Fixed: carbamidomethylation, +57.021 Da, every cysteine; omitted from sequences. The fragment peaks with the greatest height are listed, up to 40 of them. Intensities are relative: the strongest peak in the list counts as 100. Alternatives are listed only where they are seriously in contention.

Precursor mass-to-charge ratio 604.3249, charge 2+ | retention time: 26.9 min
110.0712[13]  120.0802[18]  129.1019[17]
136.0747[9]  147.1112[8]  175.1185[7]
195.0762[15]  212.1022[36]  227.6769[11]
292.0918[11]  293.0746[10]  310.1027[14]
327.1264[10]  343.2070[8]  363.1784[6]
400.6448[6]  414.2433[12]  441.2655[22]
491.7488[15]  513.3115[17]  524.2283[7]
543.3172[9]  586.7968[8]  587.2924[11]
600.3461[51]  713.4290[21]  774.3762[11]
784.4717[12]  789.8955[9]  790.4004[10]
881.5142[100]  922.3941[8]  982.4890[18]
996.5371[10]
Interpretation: NPDPAISVAPAR [0.99]
Formula: C52H86N16O17
Calculated monoisotopic mass: 1206.6357 Da
Precursor error: -0.4 ppm
Backbone bonds with an ion: 9 of 11
Source protein: Zinc finger protein 688 (ZNF688, P0C7X2)
Protein positions: 139-150
Protein's organism: Homo sapiens
Ions assigned: y(1) 175.1185 | b(2)-NH3 195.0762 | b(2) 212.1022 | b(3)-NH3 310.1027 | b(3) 327.1264 | y(3) 343.2070 | y(4) 414.2433 | y(9)++ 441.2655 | y(5) 513.3115 | y(6) 600.3461 | y(7) 713.4290 | y(8) 784.4717 | y(9) 881.5142 | y(10) 996.5371

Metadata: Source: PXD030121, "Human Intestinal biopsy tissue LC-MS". The sample material stems from Homo sapiens. Experimental condition: material: colon biopsy tissue; clinical group: severe ulcerative colitis; treatment: none (no infliximab history). Protease for the digest: trypsin. Acquisition details: instrument Orbitrap Exploris 480, fragmentation HCD.